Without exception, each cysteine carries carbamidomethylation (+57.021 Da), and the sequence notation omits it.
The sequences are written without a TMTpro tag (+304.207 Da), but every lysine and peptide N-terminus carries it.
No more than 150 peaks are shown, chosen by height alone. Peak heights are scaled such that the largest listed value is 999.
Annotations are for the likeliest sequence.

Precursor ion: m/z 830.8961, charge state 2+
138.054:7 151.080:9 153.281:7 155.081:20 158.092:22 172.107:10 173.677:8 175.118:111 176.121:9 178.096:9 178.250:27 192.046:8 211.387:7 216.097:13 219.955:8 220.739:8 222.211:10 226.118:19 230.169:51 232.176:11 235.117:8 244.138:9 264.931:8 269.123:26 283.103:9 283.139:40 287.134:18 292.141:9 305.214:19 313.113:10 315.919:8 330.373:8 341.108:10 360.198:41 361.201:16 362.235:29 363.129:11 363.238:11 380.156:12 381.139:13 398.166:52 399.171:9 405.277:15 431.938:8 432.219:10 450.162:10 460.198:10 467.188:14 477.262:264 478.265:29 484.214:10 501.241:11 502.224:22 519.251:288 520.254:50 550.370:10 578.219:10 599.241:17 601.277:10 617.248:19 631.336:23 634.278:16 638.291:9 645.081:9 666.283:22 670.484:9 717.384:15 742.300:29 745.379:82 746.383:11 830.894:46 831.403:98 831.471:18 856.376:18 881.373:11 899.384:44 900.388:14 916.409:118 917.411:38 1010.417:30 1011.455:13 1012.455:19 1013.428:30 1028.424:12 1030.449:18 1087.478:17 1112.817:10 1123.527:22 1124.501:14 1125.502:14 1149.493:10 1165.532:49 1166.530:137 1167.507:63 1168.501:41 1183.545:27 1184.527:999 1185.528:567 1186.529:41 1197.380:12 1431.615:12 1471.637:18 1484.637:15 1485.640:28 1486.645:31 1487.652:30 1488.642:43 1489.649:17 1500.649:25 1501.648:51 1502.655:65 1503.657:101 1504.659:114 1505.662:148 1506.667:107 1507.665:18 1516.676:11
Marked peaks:
175.12 → y1 +R
432.22 → y3 +QE
519.25 → y4 +S
634.28 → y5 +D
916.41 → y8 +PGQ
1030.45 → y9 +N
1087.48 → y10 +G
1184.53 → y11 +P
362.24 → b1 +G
477.26 → b2 +D
631.34 → b4 +PG
745.38 → b5 +N
158.09 → y1-NH3
287.13 → y2-NH3
501.24 → y4-H2O
502.22 → y4-NH3
617.25 → y5-NH3
899.38 → y8-NH3
1013.43 → y9-NH3
1167.51 → y11-NH3
1125.50 → b9-NH3
717.38 → a5
830.89 → prec++
155.08 → int(PG)
216.10 → int(SQ)
269.12 → int(PGN)
283.14 → int(PGQ)
398.17 → int(PGQD)
305.21 → whole tag
176.12 → y1 13C
363.24 → b1 13C
399.17 → int(PGQD) 13C
478.27 → b2 13C
520.25 → y4 13C
746.38 → b5 13C
900.39 → y8-NH3 13C
917.41 → y8 13C
1168.50 → y11-NH3 13C
1185.53 → y11 13C
1186.53 → y11 13C2
Potential peptides: {"GDPGNPGQDSQER": "confident"}
Modifications: only the fixed ones | Molecular formula: C60[13C]7H106N20[15N]2O27 | Calculated mass: 1659.7773 Da | Precursor error: +0.2 ppm | Bonds covered: 9 of 12 | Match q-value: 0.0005 | Protein match: Collagen alpha-3(VI) chain (COL6A3, P12111) | Taxon: Homo sapiens | Order not fixed by the main ion series: P6-Q8, Q11-E12

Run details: Derived from Homo sapiens. Sample details: strain: IMR-90; material: lung fibroblast culture supernatant (secretome); method: TMT multiplexed, Orbitrap Fusion Lumos; extract: tryptic peptides. Protease for the digest: trypsin.